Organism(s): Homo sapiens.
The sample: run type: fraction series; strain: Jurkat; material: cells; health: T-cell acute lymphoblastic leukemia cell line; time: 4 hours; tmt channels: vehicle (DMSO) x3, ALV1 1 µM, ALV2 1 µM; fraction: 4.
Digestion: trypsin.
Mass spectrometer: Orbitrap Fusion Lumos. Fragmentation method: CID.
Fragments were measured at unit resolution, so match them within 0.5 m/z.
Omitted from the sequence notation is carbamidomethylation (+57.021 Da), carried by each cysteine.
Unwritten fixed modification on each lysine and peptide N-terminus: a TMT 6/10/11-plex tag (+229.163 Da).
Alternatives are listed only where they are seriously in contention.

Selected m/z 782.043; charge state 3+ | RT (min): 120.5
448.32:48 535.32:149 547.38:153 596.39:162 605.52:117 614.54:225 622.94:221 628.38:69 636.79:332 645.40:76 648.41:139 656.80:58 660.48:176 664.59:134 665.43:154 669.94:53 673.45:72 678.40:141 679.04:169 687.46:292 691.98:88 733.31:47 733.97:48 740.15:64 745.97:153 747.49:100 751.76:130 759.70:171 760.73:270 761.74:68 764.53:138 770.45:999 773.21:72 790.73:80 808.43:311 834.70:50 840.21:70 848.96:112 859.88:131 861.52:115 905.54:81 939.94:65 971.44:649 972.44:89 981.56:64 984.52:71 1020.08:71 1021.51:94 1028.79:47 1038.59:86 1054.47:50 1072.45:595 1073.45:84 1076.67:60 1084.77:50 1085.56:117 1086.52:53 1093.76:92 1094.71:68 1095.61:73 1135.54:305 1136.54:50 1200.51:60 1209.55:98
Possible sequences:
  FGILSNCNHTYCLSCIR - 99%
Modified residues: only the fixed ones
Monoisotopic mass: 2343.1125 Da
Share of listed intensity explained: 53%
Bonds covered: 14 of 16
Protein's organism: Homo sapiens
Precursor neutral mass: 2343.107 Da
Fragment assignments: 448.32 y3; 535.32 y4; 547.38 b3; 596.39 y9-H2O++; 605.52 y9++; 636.79 b9++; 648.41 y5; 660.48 b4; 678.40 b10-H2O++; 687.46 b10++; 733.31 y11-H2O++; 747.49 b5; 808.43 y6; 848.96 b12++; 861.52 b6; 905.54 b13++; 939.94 b14-H2O++; 971.44 y7; 972.44 y7 13C; 984.52 y16++; 1020.08 b15-H2O++; 1021.51 b7; 1054.47 y8-H2O; 1072.45 y8; 1073.45 y8 13C; 1076.67 b16-H2O++; 1085.56 b16++; 1135.54 b8; 1136.54 b8 13C; 1209.55 y9